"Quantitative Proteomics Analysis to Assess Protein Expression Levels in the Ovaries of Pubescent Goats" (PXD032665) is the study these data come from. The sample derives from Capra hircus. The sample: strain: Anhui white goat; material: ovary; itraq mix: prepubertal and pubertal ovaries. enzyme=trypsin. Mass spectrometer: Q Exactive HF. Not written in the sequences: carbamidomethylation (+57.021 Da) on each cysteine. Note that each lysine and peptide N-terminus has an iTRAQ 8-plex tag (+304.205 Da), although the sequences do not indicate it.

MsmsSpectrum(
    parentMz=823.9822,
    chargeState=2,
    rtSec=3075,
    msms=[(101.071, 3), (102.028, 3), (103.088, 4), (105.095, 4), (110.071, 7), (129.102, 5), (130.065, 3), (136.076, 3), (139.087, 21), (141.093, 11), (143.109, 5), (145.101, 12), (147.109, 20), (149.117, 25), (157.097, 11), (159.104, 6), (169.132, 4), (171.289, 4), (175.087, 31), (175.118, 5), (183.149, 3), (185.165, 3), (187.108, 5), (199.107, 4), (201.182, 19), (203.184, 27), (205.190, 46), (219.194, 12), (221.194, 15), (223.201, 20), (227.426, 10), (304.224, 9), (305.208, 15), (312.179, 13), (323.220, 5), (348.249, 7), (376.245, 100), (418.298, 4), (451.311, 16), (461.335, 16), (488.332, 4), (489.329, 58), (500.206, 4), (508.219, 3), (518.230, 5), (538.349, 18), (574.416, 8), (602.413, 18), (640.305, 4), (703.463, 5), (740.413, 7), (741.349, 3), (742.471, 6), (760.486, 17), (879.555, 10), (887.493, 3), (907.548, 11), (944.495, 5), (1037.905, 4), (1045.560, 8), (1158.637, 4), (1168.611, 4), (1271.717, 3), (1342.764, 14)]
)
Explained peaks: 451.311 is y1 +K, 538.349 is y2 +S, 740.413 is y3 +W[Oxidation], 887.493 is y4 +F, 944.495 is y5 +G, 1045.560 is y6 +T, 1158.637 is y7 +I, 1271.717 is y8 +L, 376.245 is b1 +A, 489.329 is b2 +L, 602.413 is b3 +I, 703.463 is b4 +T, 760.486 is b5 +G, 907.548 is b6 +F, 742.471 is b5-H2O, 348.249 is a1, 461.335 is a2, 574.416 is a3, 879.555 is a6, 508.219 is internal-TGFW[Oxidation], 305.208 is intact tag
Proposed peptide: ALITGFW[Oxidation]SK (highly likely)
Mods: oxidation on W7
Theoretical neutral mass: 1645.9653 Da
Mass error: -9.4 ppm
Explained intensity: 44%
Backbone bonds with an ion: 8 of 8
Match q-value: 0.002
Observed mass: 1645.950 Da
Order not fixed by the main ion series: none